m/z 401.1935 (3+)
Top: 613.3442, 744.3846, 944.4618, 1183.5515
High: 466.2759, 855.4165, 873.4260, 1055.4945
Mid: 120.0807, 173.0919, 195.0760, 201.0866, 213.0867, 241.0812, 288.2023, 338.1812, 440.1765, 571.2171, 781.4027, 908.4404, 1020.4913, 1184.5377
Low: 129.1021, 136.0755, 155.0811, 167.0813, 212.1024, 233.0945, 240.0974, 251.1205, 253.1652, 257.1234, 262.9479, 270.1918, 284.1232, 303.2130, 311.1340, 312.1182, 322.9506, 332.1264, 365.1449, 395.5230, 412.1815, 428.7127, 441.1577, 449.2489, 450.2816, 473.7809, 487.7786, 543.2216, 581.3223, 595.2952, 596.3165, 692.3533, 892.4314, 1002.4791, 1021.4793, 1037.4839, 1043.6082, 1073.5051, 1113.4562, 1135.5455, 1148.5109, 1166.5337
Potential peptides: {"QEAEMFKRY": "secure, 99%"}
PTMs: none | Precursor error: -0.9 ppm | Source protein: Jouberin (AHI1, Q8N157) | Location: 925-933 | Protein's organism: Homo sapiens | Order not fixed by the main ion series: none
Fragment annotation:
744.38,y5
613.34,y4
944.46,y7
855.42,y6-H2O
466.28,y3
1055.49,y8-H2O
873.43,y6
1020.49,b8
440.18,b4-H2O
201.09,internal EA
120.08,F immonium
338.18,y2
173.09,internal EA-CO
241.08,b2-NH3
571.22,b5-H2O
312.12,b3-NH3
311.13,b3-H2O
136.08,Y immonium
240.10,b2-H2O
1073.51,y8
449.25,y3-NH3
596.32,y4-NH3
1002.48,b8-H2O
441.16,b4-NH3
332.13,internal AEM

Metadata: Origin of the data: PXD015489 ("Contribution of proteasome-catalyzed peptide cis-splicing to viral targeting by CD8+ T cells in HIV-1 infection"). Sample from Homo sapiens. Experimental condition: strain: C8166; material: T cell line cells; treatment: HIV-1 IIIB infection; extract: HLA class I-bound peptides (W6/32 immunoprecipitation). Measurement was carried out with no protease digestion. Run on Orbitrap Fusion Lumos.